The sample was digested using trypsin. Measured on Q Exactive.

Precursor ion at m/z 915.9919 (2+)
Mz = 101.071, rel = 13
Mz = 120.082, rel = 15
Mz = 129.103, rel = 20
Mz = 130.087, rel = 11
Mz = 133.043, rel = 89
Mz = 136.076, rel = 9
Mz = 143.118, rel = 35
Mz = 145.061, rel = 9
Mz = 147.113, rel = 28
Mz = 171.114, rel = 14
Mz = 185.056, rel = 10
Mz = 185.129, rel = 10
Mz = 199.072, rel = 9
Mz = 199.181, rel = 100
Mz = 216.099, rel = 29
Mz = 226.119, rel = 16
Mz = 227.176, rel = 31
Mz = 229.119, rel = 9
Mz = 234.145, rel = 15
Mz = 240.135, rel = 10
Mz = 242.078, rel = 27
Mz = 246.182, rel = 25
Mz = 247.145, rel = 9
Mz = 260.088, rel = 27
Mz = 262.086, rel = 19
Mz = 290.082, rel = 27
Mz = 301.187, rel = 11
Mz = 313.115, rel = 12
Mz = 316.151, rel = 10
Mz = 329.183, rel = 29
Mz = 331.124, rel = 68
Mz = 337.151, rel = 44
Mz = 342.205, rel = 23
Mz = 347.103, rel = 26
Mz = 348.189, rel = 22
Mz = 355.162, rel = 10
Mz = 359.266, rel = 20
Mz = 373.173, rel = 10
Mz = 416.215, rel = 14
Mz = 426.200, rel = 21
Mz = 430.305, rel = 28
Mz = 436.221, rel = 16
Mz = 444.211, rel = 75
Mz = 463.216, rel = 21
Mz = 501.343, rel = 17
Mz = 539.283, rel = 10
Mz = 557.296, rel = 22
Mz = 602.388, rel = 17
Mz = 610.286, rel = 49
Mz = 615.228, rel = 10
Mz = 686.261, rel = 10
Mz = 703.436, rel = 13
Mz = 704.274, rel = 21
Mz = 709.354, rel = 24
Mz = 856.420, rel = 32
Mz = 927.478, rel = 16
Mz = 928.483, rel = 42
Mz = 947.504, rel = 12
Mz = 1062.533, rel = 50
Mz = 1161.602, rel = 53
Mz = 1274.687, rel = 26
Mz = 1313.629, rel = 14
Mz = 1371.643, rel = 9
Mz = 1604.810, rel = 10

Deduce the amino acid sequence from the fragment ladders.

The 2+ precursor at m/z 915.9919 corresponds to a neutral mass of 1829.969 Da.

Beginning at water plus a proton (19.018), read the y ions from the C-terminus:
y1 147.113: +128.095 = K
y2 246.182: +99.069 = V
y3 359.266: +113.084 = L/I
y4 430.305: +71.039 = A
y5 501.343: +71.038 = A
y6 602.388: +101.045 = T
y7 703.436: +101.048 = T
y9 947.504: +244.068 = a mass that would fit D + E
y10 1062.533: +115.029 = D
y11 1161.602: +99.069 = V
y12 1274.687: +113.085 = L/I
y? 1604.810: +330.123 = an unread stretch
Remainder from the last y ion to MH+: 226.17 = perhaps L/I + L/I

We read the b series from the N-terminus, starting from a proton (1.007):
b2 227.176: +226.169 = perhaps L/I + L/I
b3 342.205: +115.029 = D
b? 557.296: +215.091 = a mass that would fit N + T, or Q + S

What the steps support is <226.169>D<215.091>LVD<244.068>TTAALVK; they leave the rest open. Any L could be I.

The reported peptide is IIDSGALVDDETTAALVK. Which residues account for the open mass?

- II: calculated 226.168, observed 226.169
- SGA: calculated 215.091, observed 215.091
- DE: calculated 244.070, observed 244.068
Total: 1829.962 Da calculated, 1829.969 Da from the precursor.

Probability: 0.99
Interpreted peaks:
129.103: y1-H2O
130.087: y1-NH3
147.113: y1
199.181: a2
216.099: SGA internal
227.176: b2
242.078: DSG-H2O internal
246.182: y2
260.088: DSG internal
316.151: IDS internal
329.183: SGAL internal
331.124: DSGA internal
342.205: b3
359.266: y3
373.173: IDSG internal
430.305: y4
501.343: y5
539.283: b6-H2O
557.296: b6
602.388: y6
703.436: y7
947.504: y9
1062.533: y10
1161.602: y11
1274.687: y12
1604.810: y16